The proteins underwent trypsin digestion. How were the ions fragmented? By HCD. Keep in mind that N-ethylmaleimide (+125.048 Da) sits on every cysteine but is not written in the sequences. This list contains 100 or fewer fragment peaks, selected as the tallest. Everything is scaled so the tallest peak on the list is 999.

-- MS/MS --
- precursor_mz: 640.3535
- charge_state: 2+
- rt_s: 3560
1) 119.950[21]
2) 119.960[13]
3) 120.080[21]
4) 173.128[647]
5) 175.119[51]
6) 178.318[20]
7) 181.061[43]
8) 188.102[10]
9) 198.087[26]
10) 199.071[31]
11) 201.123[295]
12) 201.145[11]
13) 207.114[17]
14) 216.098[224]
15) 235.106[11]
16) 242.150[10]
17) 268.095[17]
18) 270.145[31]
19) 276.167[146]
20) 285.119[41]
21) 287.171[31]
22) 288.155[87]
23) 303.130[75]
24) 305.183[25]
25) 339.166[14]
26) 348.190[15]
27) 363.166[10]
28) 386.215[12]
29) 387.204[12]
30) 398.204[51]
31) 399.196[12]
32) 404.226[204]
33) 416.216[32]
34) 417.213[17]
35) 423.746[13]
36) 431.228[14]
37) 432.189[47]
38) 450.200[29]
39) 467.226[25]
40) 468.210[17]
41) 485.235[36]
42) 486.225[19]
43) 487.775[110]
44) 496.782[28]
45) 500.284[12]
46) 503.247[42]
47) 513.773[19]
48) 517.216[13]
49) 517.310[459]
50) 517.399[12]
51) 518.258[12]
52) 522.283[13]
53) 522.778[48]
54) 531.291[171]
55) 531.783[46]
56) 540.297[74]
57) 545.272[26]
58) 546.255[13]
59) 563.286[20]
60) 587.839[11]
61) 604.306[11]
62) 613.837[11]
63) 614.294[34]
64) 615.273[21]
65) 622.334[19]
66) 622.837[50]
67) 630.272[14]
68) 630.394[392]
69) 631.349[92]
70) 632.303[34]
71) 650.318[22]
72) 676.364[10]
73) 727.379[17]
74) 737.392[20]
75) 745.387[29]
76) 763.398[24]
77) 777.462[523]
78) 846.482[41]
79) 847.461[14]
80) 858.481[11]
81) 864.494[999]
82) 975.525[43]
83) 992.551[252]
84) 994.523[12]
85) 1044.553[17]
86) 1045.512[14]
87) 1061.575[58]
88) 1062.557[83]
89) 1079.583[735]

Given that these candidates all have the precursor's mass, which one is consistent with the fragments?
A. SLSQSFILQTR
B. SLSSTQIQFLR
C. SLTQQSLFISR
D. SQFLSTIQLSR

A, peptide SLSQSFILQTR. Matched b and y ion counts: 17 for A, 7 for B, 4 for C and 4 for D.

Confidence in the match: 99%
Matched peaks: imm(F) at 120.080 | a2 at 173.128 | y1 at 175.119 | int(SQ-CO) at 188.102 | int(SQ-H2O) at 198.087 | b2 at 201.123 | int(SF-CO) at 207.114 | int(SQ) at 216.098 | int(SF) at 235.106 | int(LQ) at 242.150 | b3-H2O at 270.145 | y2 at 276.167 | int(SQS-H2O) at 285.119 | b3 at 288.155 | int(SQS) at 303.130 | int(SFI) at 348.190 | int(QSF) at 363.166 | y3-H2O at 386.215 | b4-H2O at 398.204 | y3 at 404.226 | b4 at 416.216 | y7-H2O++ at 423.746 | int(SQSF) at 450.200 | b5-H2O at 485.235 | y8-H2O++ at 487.775 | y8++ at 496.782 | y4-NH3 at 500.284 | b5 at 503.247 | y4 at 517.310 | y9-H2O++ at 531.291 | y9-NH3++ at 531.783 | y9++ at 540.297 | y5 at 630.394 | precursor-H2O++ at 631.349 | b6-H2O at 632.303 | b6 at 650.318 | b7-H2O at 745.387 | b7 at 763.398 | y6 at 777.462 | y7-H2O at 846.482 | y7-NH3 at 847.461 | y7 at 864.494 | y8-NH3 at 975.525 | y8 at 992.551 | y9-H2O at 1061.575 | y9-NH3 at 1062.557 | y9 at 1079.583